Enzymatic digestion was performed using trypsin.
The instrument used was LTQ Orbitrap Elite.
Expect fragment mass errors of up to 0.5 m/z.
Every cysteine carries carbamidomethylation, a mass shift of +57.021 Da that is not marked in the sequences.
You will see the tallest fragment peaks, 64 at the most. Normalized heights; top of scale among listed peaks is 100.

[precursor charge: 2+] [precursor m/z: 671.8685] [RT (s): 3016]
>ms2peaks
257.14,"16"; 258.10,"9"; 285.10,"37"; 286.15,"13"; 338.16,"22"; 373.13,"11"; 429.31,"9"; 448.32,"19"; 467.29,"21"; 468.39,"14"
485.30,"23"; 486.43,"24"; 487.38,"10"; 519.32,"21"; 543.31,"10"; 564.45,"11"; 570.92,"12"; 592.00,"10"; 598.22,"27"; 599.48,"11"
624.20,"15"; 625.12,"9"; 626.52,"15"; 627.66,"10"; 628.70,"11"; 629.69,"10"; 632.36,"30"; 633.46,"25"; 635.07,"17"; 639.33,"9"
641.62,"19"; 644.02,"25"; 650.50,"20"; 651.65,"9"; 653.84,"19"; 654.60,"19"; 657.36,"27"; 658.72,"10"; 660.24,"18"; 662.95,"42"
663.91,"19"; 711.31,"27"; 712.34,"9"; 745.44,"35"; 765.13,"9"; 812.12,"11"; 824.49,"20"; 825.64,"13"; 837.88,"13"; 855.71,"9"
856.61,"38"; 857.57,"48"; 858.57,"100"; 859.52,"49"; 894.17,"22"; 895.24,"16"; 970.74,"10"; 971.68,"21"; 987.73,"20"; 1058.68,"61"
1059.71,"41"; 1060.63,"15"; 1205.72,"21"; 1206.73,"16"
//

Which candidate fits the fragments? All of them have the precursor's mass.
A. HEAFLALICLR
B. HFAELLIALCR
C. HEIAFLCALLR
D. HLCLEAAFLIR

Candidate B: HFAELLIALCR. b and y ions matched: 10 for A, 16 for B, 6 for C and 1 for D.

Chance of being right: 99%
Peaks accounted for: y3 at 448.32; y4 at 519.32; y5 at 632.36; y6 at 745.44; y7 at 858.57; y8 at 987.73; y9 at 1058.68; y10 at 1205.72; b2 at 285.10; b4 at 485.30; b7 at 824.49; b3-H2O at 338.16; b4-H2O at 467.29; a2 at 257.14; parent-H2O²⁺ at 662.95; b7 13C at 825.64; y7 13C at 859.52; y9 13C at 1059.71; y10 13C at 1206.73